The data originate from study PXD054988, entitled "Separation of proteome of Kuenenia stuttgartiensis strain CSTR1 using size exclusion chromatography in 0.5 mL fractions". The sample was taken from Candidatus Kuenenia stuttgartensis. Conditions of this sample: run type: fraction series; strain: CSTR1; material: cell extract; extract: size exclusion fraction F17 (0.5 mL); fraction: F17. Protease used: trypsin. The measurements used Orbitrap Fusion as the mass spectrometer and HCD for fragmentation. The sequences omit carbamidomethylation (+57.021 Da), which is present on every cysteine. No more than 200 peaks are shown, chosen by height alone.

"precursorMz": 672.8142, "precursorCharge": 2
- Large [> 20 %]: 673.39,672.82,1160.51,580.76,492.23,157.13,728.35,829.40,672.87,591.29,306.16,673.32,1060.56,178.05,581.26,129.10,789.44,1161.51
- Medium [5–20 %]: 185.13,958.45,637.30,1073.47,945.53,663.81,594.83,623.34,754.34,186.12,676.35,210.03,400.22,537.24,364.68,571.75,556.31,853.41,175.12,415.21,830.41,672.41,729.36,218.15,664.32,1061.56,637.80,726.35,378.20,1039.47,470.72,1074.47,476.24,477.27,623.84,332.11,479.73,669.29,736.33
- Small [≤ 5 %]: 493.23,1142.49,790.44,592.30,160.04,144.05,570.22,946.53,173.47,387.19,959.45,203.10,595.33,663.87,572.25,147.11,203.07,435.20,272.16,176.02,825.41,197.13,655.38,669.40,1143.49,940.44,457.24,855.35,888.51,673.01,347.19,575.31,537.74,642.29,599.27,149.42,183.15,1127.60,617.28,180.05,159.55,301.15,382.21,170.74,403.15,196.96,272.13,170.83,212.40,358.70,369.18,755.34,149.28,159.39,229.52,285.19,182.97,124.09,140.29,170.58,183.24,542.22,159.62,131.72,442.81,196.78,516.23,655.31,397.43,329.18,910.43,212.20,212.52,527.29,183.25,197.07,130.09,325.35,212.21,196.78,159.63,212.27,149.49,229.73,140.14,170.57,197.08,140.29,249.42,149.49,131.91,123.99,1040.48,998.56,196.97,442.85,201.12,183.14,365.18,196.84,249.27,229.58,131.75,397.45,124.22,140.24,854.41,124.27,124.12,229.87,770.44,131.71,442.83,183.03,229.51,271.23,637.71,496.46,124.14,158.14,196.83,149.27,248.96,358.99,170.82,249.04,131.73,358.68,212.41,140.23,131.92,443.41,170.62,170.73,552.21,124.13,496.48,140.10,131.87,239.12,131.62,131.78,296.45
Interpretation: ALSDETHVGEMR, probability 0.99
Calculated mass: 1343.6140 Da
Precursor error: -0.1 ppm
Matched intensity: 54%
Cleavages seen: 11 of 11
Protein match: LL-diaminopimelate aminotransferase (dapC, Q1Q3U7)
Position in protein: 281-292
Organism: Kuenenia stuttgartiensis
Termini: one end was not made by the enzyme
Stretches of unproven order: none
Explained peaks: a2 = 157.13; a2 M+1 = 158.14; y1 = 175.12; b2 = 185.13; internal LS = 201.12; internal SD = 203.07; internal TH = 239.12; b3 = 272.16; y2 = 306.16; internal SDE = 332.11; y6 2+ = 364.68; y6 2+ M+1 = 365.18; b4-H2O = 369.18; b4 = 387.19; y7 2+ = 415.21; y3 = 435.20; y8-H2O 2+ = 470.72; y8 2+ = 479.73; y4 = 492.23; y4 M+1 = 493.23; b5 = 516.23; y9 2+ = 537.24; y9 2+ M+1 = 537.74; y10-H2O 2+ = 571.75; y10-H2O 2+ M+1 = 572.25; y10 2+ = 580.76; y10 2+ M+1 = 581.26; y5 = 591.29; y5 M+1 = 592.30; b6-H2O = 599.27; b6 = 617.28; y11 2+ = 637.30; y11 2+ M+1 = 637.80; p-H2O 2+ = 663.81; p-H2O 2+ M+1 = 664.32; p 2+ = 672.82; p 2+ M+1 = 673.32; a7 = 726.35; y6 = 728.35; y6 M+1 = 729.36; b7-H2O = 736.33; b7 = 754.34; b7 M+1 = 755.34; a8 = 825.41; y7 = 829.40; y7 M+1 = 830.41; b8 = 853.41; b8 M+1 = 854.41; b9 = 910.43; y8-H2O = 940.44; y8 = 958.45; y8 M+1 = 959.45; b10 = 1039.47; b10 M+1 = 1040.48; y9 = 1073.47; y9 M+1 = 1074.47; y10-H2O = 1142.49; y10-H2O M+1 = 1143.49; y10 = 1160.51; y10 M+1 = 1161.51